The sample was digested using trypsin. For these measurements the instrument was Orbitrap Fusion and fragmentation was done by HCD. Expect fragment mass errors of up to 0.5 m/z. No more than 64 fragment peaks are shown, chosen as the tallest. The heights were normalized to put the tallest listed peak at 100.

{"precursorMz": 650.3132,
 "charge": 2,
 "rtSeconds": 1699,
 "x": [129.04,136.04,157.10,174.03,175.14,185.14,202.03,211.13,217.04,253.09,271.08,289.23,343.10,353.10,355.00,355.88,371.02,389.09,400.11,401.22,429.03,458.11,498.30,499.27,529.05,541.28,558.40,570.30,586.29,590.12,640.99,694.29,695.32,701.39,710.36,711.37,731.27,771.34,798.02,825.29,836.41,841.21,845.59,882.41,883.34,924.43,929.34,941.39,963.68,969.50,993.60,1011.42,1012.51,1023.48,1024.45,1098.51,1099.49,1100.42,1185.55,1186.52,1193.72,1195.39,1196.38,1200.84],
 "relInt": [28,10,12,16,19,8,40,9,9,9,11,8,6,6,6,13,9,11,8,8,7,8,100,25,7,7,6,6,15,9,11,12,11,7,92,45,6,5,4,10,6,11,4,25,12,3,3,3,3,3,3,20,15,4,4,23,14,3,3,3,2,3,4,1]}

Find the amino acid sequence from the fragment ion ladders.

The precursor m/z of 650.3132 at charge 2+ translates to a neutral mass of 1298.612 Da.

y series | from C-terminus | start H2O + H+ (19.018):
y1 175.14: +156.12 = R
y3 401.22: +226.08 = possibly E + P, or L/I + L/I
y4 498.30: +97.08 = P
y6 710.36: +212.06 = possibly D + P, or L/I + V
y7 825.29: +114.93 = D
y8 882.41: +57.12 = G
y9 1011.42: +129.01 = E
y10 1098.51: +87.09 = S
y11 1185.55: +87.04 = S
Mass difference, last y ion to MH+: 114.07 = N

b-ion ladder, read starting at the N-terminus, from a single proton (1.007):
b2 202.03: +201.02 = possibly N + S
b3 289.23: +87.20 = S
b ion 590.12: +300.89 = possibly D + W

Result: NSSEGD[gap 212.06]P[gap 226.08]R, incomplete where a mass is shown.

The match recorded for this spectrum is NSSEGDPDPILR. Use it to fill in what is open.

212.06 = PD (calculated 212.080)
226.08 = IL (calculated 226.168)
Calculated mass 1298.610 Da; observed 1298.612 Da.

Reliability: 99%
Assigned peaks: 175.14 -> y1, 401.22 -> y3, 498.30 -> y4, 710.36 -> y6, 355.88 -> y6 2+, 825.29 -> y7, 882.41 -> y8, 1011.42 -> y9, 1098.51 -> y10, 1185.55 -> y11, 202.03 -> b2, 289.23 -> b3, 590.12 -> b6, 157.10 -> y1-H2O, 993.60 -> y9-H2O, 185.14 -> b2-NH3, 400.11 -> b4-H2O, 458.11 -> b5-NH3, 174.03 -> a2, 271.08 -> b3-H2O or y2-NH3, 499.27 -> y4 isotope, 711.37 -> y6 isotope, 883.34 -> y8 isotope, 1012.51 -> y9 isotope, 1099.49 -> y10 isotope, 1186.52 -> y11 isotope